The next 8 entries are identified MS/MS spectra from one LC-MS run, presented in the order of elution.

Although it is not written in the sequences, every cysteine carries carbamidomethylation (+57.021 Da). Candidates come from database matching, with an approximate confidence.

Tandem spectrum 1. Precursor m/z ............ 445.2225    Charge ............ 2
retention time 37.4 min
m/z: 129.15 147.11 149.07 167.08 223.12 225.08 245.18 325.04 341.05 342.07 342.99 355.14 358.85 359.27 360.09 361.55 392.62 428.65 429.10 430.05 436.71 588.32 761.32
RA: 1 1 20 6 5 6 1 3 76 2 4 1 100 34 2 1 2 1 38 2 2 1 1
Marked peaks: y3 358.85; y3-H2O 341.05; b4 342.99; b4-H2O 325.04; y8-H2O^2+ 392.62
Shortlist:
* SSPASTPSR, strong, 85%

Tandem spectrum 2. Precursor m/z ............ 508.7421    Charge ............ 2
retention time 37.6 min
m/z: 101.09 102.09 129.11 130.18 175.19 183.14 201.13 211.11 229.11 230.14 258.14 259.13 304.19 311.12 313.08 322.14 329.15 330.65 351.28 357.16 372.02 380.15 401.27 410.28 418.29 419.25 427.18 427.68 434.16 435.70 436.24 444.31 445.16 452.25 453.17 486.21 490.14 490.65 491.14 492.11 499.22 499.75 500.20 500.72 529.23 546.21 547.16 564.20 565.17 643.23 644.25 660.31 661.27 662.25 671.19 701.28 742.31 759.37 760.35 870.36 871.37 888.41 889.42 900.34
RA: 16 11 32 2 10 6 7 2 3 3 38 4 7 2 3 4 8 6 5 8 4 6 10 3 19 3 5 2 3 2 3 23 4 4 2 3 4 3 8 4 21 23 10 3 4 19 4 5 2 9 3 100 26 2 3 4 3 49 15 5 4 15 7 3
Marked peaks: y5 660.31; y6 759.37; b3 258.14; b2 129.11; y5 isotope 661.27; precursor-H2O^2+ 499.75; y4 546.21; y3 418.29; a2 101.09; y7 888.41; y6 isotope 760.35; y1 175.19; y3-NH3 401.27; y5-NH3 643.23; b4 357.16; a4 329.15; y2 304.19; y7 isotope 889.42; y5^2+ 330.65; y7-H2O 870.36; y4-NH3 529.23; y4 isotope 547.16; a3 230.14; y6-NH3 742.31; y3 isotope 419.25; y5-NH3 isotope 644.25
Shortlist:
* GAEVNQNER, very strong, 99%

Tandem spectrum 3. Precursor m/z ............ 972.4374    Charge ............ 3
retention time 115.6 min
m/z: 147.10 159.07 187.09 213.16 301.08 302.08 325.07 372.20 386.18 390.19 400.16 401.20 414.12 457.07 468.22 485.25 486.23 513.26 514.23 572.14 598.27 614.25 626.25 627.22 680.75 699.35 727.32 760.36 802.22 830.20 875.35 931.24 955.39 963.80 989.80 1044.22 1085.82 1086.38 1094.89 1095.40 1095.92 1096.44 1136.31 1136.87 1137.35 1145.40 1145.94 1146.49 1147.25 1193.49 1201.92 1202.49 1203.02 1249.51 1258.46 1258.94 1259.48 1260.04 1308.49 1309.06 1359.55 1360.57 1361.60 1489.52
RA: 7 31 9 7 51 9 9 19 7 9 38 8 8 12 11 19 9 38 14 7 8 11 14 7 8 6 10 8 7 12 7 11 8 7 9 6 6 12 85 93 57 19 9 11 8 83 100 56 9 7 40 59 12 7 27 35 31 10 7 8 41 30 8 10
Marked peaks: y19^2+ 1145.94; y18^2+ 1095.40; y20^2+ 1202.49; b3 301.08; y11 1359.55; b5 513.26; b4 400.16; y21^2+ 1258.94; W immonium 159.07; y11 isotope 1360.57; y4-H2O or a5 485.25; y3-H2O or a4 372.20; b5 isotope 514.23; b6 626.25; y5-H2O 614.25; y19-NH3^2+ or y19-H2O^2+ 1136.87; b7 727.32; y3 390.19; y11^2+ 680.75; a6 598.27; y6 760.36; b4 isotope 401.20; y21-H2O^2+ 1249.51; b6 isotope 627.22; y7 875.35; y1 147.10; y22^2+ 1308.49; a7 699.35; y18-H2O^2+ 1085.82
Shortlist:
* GGWVLITPDEDDEEPEEEDQEIKDK, strong, 90%

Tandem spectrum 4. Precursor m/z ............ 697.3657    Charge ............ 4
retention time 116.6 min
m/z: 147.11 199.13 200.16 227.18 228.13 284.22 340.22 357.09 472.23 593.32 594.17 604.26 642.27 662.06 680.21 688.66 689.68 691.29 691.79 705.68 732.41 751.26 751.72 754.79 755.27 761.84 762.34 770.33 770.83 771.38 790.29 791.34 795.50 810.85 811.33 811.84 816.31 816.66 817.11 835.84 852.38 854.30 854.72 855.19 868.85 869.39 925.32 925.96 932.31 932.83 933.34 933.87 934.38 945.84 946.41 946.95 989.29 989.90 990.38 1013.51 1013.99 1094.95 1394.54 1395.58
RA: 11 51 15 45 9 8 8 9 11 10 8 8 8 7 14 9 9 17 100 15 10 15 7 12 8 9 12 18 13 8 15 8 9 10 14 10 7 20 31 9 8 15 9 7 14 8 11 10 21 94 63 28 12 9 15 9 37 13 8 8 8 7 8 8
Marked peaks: a2 199.13; b2 227.18; y9 989.29; y23^3+ 816.66; y21^3+ 751.26; y24^3+ 854.30; y12^2+ 705.68; y13^2+ 762.34; y1 147.11; b6 593.32; y20^3+ 732.41; b14^2+ 689.68; y14^2+ 835.84; y18^2+ 1013.51; b3 340.22
Shortlist:
* LILPVGPAGGNQM[Oxidation]LEQYDKLQDGSVK, strong, 90%

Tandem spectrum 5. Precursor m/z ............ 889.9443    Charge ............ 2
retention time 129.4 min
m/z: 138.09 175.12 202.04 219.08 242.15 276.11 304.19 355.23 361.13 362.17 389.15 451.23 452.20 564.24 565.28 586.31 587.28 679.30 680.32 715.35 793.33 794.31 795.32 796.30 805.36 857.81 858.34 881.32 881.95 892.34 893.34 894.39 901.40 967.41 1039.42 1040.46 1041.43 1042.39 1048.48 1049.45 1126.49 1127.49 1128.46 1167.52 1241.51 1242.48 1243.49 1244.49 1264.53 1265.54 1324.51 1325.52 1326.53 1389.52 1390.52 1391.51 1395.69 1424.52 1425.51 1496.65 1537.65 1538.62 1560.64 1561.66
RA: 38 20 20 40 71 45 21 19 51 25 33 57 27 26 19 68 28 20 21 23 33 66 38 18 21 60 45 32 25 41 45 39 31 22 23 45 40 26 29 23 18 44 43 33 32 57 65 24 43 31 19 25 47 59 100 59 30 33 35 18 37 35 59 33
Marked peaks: b2 242.15; y6 586.31; y8^2+ 451.23; y11 1264.53; y13 1537.65; y13 isotope 1538.62; y12 isotope 1425.51; y12 1424.52; precursor-H2O^2+ 881.32; y8 901.40; y11 isotope 1265.54; y9 1048.48; y6 isotope 587.28; y9 isotope 1049.45; y7 715.35; b3 355.23
Shortlist:
* LQLCSEFWEPSALAK, very strong, 99%

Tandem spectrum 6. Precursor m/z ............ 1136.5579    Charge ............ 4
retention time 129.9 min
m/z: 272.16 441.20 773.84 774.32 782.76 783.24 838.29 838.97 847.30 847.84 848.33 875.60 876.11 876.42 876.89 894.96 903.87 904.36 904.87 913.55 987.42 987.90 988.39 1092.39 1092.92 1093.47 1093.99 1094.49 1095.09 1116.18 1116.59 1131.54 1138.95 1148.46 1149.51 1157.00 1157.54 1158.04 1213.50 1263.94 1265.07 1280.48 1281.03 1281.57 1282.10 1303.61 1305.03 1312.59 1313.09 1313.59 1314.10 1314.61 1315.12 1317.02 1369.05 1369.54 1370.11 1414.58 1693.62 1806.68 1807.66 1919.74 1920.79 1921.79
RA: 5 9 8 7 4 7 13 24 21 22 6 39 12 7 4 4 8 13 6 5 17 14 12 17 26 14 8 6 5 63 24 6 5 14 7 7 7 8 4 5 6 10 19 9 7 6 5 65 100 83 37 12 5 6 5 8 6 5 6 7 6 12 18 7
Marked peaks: y23^2+ 1313.09; b20^2+ 1116.18; y23^3+ 875.60; y19^2+ 1092.92; b15^2+ 847.84; b17 isotope 1920.79; y17^2+ 987.42; b10 1148.46; b16^2+ 904.36; b17 1919.74; y24^2+ 1369.54; y20^2+ 1157.54; b10 isotope 1149.51; b16 1806.68; b10-NH3 1131.54; b16 isotope 1807.66; y23-H2O^2+ 1303.61; b15 1693.62; y2 272.16; y12 1414.58; b14^2+ 782.76
Shortlist:
* SLFGEDEKELGEETEIIPTLEPLPPHEVPGHQSVFM[Oxidation]NEPR, strong, 90%

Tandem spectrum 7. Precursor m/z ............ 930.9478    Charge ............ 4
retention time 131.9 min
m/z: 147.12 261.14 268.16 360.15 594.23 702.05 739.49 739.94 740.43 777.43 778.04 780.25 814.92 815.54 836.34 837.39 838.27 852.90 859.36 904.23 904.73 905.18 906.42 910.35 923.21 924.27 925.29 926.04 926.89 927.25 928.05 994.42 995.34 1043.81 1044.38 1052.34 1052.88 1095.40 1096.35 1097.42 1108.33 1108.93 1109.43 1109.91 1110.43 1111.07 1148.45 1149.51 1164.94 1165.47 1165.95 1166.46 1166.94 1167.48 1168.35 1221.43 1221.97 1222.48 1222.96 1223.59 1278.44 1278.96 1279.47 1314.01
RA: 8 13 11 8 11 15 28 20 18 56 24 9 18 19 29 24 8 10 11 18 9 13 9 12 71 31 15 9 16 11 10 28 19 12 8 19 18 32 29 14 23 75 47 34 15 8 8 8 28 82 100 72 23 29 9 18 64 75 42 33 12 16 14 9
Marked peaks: b20^2+ 1165.47; b19^2+ 1108.93; y12 1166.46; y9 923.21; b21^2+ 1221.97; y11 1095.40; y9 isotope 924.27; y8 836.34; y10 994.42; b19^3+ 739.49; b18^2+ 1052.34; y10 isotope 995.34; b21^3+ 814.92; y13 1279.47; y2 261.14; b22^2+ 1278.44; y5 594.23; b23^2+ 1314.01; y1 147.12; y3 360.15; y12-NH3 1149.51; y12-H2O 1148.45
Shortlist:
* CQFSLAQECLHHAQDYGGLLLLATASGNASM[Oxidation]VNK, strong, 90%

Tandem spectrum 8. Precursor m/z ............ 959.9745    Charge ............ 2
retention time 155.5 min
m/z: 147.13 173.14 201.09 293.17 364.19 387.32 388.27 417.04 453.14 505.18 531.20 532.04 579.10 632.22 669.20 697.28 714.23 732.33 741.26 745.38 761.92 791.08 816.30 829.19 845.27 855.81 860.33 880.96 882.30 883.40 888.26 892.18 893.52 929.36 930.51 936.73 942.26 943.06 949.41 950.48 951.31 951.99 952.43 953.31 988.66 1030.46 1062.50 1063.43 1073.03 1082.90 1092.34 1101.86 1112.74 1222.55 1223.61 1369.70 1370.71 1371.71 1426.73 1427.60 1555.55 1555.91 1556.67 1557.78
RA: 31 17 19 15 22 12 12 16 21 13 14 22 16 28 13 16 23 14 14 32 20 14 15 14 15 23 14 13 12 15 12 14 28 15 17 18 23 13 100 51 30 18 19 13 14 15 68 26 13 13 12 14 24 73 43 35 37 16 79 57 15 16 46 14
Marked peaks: y8 949.41; y12 1426.73; y10 1222.55; y9 1062.50; y12 isotope 1427.60; y8 isotope 950.48; y10 isotope 1223.61; y11 1369.70; y6 745.38; y5 632.22; y9 isotope 1063.43; b3 364.19; b2 201.09; a2 173.14; b6 697.28; y14^2+ 860.33; y4 531.20; a6 669.20
Shortlist:
* SLYEGFCLGFLTQLDR, very strong, 99%

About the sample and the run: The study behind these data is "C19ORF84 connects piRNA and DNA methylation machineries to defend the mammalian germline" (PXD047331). The sample comes from Mus musculus. Proteins were proteolysed with trypsin. Instrument: Orbitrap Fusion Lumos, HCD. Fragment masses are of low resolution, good to about 0.5 m/z.